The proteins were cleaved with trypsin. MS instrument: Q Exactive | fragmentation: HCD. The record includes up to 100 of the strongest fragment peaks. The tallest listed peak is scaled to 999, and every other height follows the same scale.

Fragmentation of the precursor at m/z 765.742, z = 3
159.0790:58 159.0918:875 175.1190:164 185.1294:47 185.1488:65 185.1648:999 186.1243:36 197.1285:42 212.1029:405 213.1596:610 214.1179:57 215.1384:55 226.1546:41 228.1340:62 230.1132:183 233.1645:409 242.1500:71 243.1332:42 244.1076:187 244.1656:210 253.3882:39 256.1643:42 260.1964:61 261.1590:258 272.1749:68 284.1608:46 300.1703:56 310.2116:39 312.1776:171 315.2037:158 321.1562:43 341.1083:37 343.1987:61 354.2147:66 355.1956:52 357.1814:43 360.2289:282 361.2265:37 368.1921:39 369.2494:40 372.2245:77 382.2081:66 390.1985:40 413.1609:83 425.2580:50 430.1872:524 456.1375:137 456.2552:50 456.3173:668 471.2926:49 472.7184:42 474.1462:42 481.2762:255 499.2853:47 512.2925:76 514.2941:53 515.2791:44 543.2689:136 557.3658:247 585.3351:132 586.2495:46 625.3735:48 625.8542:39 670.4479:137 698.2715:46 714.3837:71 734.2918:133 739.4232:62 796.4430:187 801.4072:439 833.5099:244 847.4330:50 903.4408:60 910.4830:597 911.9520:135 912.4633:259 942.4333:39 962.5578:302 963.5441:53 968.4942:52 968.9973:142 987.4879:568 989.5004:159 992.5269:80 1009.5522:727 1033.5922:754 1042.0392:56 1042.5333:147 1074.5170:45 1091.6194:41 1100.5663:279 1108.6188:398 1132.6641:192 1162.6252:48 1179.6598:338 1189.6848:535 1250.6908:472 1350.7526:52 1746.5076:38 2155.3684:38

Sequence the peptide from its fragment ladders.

At charge 3+, a precursor m/z of 765.742 gives a neutral mass of 2294.204 Da.

Beginning at water plus a proton (19.018), read the y ions from the C-terminus:
y1 175.1190: +156.1012 = R
y2 312.1776: +137.0586 = H
y3 425.2580: +113.0804 = L/I
y4 512.2925: +87.0345 = S
y5 625.3735: +113.0810 = L/I
y6 739.4232: +114.0497 = N
y7 796.4430: +57.0198 = G
y8 910.4830: +114.0400 = N
y9 1009.5522: +99.0692 = V
y10 1108.6188: +99.0666 = V
y11 1179.6598: +71.0410 = A
y12 1250.6908: +71.0310 = A
Remainder from the last y ion to MH+: 1044.52 = a stretch that the mass alone does not identify

b-ion ladder, read starting at the N-terminus, from a single proton (1.007):
b2 213.1596: +212.1523 = a gap (could be L/I + V, in either order)
b3 360.2289: +147.0693 = F

b 360.2289 plus y 1250.6908 differs from the neutral mass plus two protons by 685.30 = a stretch that the mass alone does not identify

Putting the steps together: (212.1523 Da)F(685.30 Da)AAVVNGNLSLHR. This is not a full sequence. L is written for L/I.

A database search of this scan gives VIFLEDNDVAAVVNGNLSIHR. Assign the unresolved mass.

212.1523 = VI (calculated 212.152)
685.30 = LEDNDV (calculated 685.292)
Whole peptide: calculated 2294.202 Da, measured 2294.204.

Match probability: 99%
Annotated peaks:
- 175.12: y1+
- 185.16: a2+
- 213.16: b2+
- 242.15: int(VAA)
- 312.18: y2+
- 360.23: b3+
- 390.20: int(FLE)
- 425.26: y3+
- 474.15: int(EDND)
- 512.29: y4+
- 625.37: y5+
- 625.85: y12++
- 739.42: y6+
- 796.44: y7+
- 847.43: y16++
- 903.44: y17-NH3++
- 910.48: y8+
- 911.95: y17++
- 968.49: y18++
- 992.53: y9-NH3+
- 1009.55: y9+
- 1042.04: y19++
- 1108.62: y10+
- 1162.63: y11-NH3+
- 1179.66: y11+
- 1250.69: y12+
Likely co-fragmented peptide: WGWLWSEAAAQPK, charge 2, m/z 765.38; its peaks: b2+ 244.11, y2+ 244.17, y3+ 372.22, b3+ 430.19, y5+ 514.29, b4+ 543.27, y6+ 585.34, y8+ 801.41, y9+ 987.49, y10+ 1100.57